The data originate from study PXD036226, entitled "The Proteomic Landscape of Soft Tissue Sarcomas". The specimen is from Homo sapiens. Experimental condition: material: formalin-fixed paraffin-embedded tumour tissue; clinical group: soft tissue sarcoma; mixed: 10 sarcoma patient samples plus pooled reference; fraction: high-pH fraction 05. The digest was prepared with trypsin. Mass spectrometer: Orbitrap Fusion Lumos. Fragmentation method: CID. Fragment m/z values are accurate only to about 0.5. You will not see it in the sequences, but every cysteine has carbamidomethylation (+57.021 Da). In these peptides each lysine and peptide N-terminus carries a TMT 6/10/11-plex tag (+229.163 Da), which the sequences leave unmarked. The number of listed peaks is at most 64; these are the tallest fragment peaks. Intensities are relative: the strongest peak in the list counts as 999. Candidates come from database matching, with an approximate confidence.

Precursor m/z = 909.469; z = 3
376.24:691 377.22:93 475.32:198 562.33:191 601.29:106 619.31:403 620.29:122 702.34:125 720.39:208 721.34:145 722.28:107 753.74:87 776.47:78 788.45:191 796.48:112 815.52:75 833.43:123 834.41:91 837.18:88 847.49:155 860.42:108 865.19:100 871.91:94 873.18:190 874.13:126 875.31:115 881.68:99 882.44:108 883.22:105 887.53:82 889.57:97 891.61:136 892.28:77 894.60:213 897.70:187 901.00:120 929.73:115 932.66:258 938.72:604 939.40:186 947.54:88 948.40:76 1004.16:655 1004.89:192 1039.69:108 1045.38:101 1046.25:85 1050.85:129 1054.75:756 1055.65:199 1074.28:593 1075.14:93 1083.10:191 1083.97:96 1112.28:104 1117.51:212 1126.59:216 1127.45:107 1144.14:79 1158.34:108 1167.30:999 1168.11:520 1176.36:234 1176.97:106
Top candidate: YLDGMDSDFTSMTSLLTGSVK
Confidence: fairly confident
Competing matches: none found
Mods: only the fixed ones
Elemental formula: C113[13C]8H194N24[15N]2O40S2
Bond coverage: 7 of 20
From protein: BET1-like protein (BET1L, Q9NYM9)
Position in protein: 52-72
Organism: Homo sapiens
Residues the ladder does not order: Y1-T13, S14-L15
Peak assignments:
y1: 376.24
y1 iso1: 377.22
y2: 475.32
y3: 562.33
y4: 619.31
y4 iso1: 620.29
y5: 720.39
y6-H2O: 815.52
y6: 833.43
b13++: 847.49
b15-H2O++: 938.72
b15++: 947.54
b16++: 1004.16
b17++: 1054.75
b18-H2O++: 1074.28
b18++: 1083.10
b19++ or b8: 1126.59
y20++ or b20-H2O++: 1167.30